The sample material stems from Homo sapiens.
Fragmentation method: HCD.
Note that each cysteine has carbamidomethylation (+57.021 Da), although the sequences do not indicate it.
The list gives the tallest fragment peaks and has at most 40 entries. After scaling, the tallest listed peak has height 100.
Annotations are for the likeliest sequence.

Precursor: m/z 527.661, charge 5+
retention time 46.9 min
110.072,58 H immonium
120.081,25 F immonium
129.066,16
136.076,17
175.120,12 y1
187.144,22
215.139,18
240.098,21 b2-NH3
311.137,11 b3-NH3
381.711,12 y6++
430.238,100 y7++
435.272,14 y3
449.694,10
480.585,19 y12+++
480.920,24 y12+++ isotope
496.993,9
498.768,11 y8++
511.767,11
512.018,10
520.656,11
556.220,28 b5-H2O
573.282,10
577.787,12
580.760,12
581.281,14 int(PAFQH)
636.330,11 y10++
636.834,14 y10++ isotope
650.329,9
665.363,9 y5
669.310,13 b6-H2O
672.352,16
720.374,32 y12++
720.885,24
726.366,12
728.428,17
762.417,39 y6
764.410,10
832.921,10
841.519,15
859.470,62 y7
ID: QQAMDIHFHSPAFQHPPTEFIR, probability 90%
Modifications: none; Monoisotopic mass: 2633.2598 Da; Cleavages seen: 8 of 21; Residues the ladder does not order: Q1-S10, P11-A12, F13-Q14, T18-E19, F20-I21